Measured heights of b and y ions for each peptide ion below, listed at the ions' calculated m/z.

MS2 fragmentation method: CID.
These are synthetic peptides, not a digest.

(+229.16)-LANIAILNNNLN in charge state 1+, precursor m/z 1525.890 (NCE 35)
1393.836 = 100% <b(11)>; 825.540 = 87% <b(6)>; 938.624 = 66% <b(7)>; 712.456 = 57% <b(5)>; 1052.667 = 41% <b(8)>
1280.752 = 38% <b(10)>; 528.334 = 31% <b(3)>; 641.418 = 29% <b(4)>; 1166.709 = 24% <b(9)>; 701.358 = 2% <y(6)>
814.442 = 2% <y(7)>; 885.479 = 2% <y(8)>; 1183.643 = 2% <y(11)>; 998.563 = 1% <y(9)>; 1112.606 = 1% <y(10)>

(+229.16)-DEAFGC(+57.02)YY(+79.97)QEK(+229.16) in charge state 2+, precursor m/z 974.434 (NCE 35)
1256.522 = 100% <y(7)>; 692.345 = 83% <b(4)>; 474.240 = 82% <b(2)>; 345.197 = 61% <b(1)>; 545.277 = 61% <b(3)>
1403.590 = 58% <y(8)>; 376.276 = 50% <y(1)>; 1474.628 = 49% <y(9)>; 876.407 = 45% <y(4)>; 1572.592 = 40% <b(10)>
1039.470 = 30% <y(5)>; 749.367 = 27% <b(5)>; 909.397 = 26% <b(6)>; 633.377 = 20% <y(3)>; 1072.461 = 19% <b(7)>
1603.670 = 19% <y(10)>; 1443.549 = 15% <b(9)>; 505.318 = 14% <y(2)>; 1315.490 = 12% <b(8)>; 1199.500 = 10% <y(6)>
520.239 = 2% <y(5)^2+>; 600.254 = 2% <y(6)^2+>; 702.299 = 2% <y(8)^2+>

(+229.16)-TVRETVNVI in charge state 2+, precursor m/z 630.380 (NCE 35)
515.298 = 100% <b(7)^2+>; 564.832 = 71% <b(8)^2+>; 1029.589 = 19% <b(7)>; 915.546 = 7% <b(6)>; 408.742 = 6% <b(5)^2+>
358.219 = 5% <b(4)^2+>; 444.282 = 5% <y(4)>; 458.277 = 5% <b(6)^2+>; 929.541 = 5% <y(8)>; 231.170 = 3% <y(2)>
586.387 = 3% <b(3)>; 715.430 = 3% <b(4)>; 1128.657 = 3% <b(8)>; 331.218 = 2% <b(1)>; 430.286 = 2% <b(2)>
816.478 = 2% <b(5)>; 830.473 = 2% <y(7)>

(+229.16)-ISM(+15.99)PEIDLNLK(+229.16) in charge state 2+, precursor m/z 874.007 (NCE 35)
716.487 = 100% <y(4)>; 1170.693 = 83% <y(8)>; 1031.528 = 50% <b(7)>; 430.286 = 33% <b(2)>; 343.254 = 17% <b(1)>
376.276 = 17% <y(1)>; 577.322 = 17% <b(3)>; 831.514 = 17% <y(5)>; 944.598 = 17% <y(6)>; 1404.761 = 17% <y(10)>

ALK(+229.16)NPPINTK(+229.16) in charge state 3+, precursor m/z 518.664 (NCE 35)
449.782 = 100% <y(6)^2+>; 656.429 = 38% <b(4)>; 591.366 = 27% <y(3)>; 482.313 = 25% <b(7)^2+>; 376.276 = 12% <y(1)>
377.245 = 11% <b(5)^2+>; 477.323 = 10% <y(2)>; 801.503 = 10% <y(5)>; 506.803 = 8% <y(7)^2+>; 539.335 = 7% <b(8)^2+>
425.771 = 6% <b(6)^2+>; 589.858 = 6% <b(9)^2+>; 542.386 = 4% <b(3)>; 704.450 = 4% <y(4)>; 328.718 = 3% <b(4)^2+>
685.432 = 3% <y(8)^2+>; 401.255 = 2% <y(5)^2+>; 898.556 = 2% <y(6)>

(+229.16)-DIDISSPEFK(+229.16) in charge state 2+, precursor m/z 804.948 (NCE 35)
573.308 = 100% <b(3)>; 749.440 = 84% <y(4)>; 1036.588 = 61% <y(7)>; 773.424 = 59% <b(5)>; 376.276 = 46% <y(1)>
923.504 = 35% <y(6)>; 523.344 = 29% <y(2)>; 686.392 = 26% <b(4)>; 836.472 = 26% <y(5)>; 345.197 = 23% <b(1)>
1086.552 = 20% <b(8)>; 1151.615 = 18% <y(8)>; 860.456 = 17% <b(6)>; 1233.620 = 17% <b(9)>; 458.281 = 16% <b(2)>
1264.699 = 13% <y(9)>; 576.311 = 4% <y(8)^2+>; 957.509 = 4% <b(7)>; 652.387 = 3% <y(3)>; 518.797 = 2% <y(7)^2+>
632.853 = 2% <y(9)^2+>

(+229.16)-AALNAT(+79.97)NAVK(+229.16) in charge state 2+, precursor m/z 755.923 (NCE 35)
670.409 = 100% <b(5)>; 660.424 = 84% <y(4)>; 376.276 = 64% <y(1)>; 485.328 = 38% <b(3)>; 1135.571 = 38% <b(9)>
599.371 = 31% <b(4)>; 475.344 = 22% <y(2)>; 372.244 = 19% <b(2)>; 301.207 = 13% <b(1)>; 1036.503 = 13% <b(8)>
546.381 = 11% <y(3)>; 1026.518 = 8% <y(7)>; 1139.602 = 7% <y(8)>; 1210.639 = 7% <y(9)>; 912.475 = 4% <y(6)>
965.465 = 4% <b(7)>; 841.438 = 3% <y(5)>; 851.423 = 3% <b(6)>; 570.305 = 1% <y(8)^2+>; 605.823 = 1% <y(9)^2+>

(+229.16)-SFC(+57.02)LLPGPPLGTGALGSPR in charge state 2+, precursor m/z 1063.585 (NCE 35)
1276.701 = 100% <y(14)>; 850.469 = 63% <b(5)>; 737.385 = 37% <b(4)>; 624.301 = 16% <b(3)>; 1389.785 = 9% <y(15)>
1122.627 = 8% <y(12)>; 1004.544 = 6% <b(7)>; 1179.648 = 6% <y(13)>; 464.271 = 3% <b(2)>; 815.437 = 3% <y(9)>
928.521 = 3% <y(10)>; 1502.869 = 3% <y(16)>; 947.522 = 2% <b(6)>; 1025.574 = 2% <y(11)>; 1662.900 = 2% <y(17)>
657.368 = 1% <y(7)>; 1311.733 = 1% <b(10)>; 1809.968 = 1% <y(18)>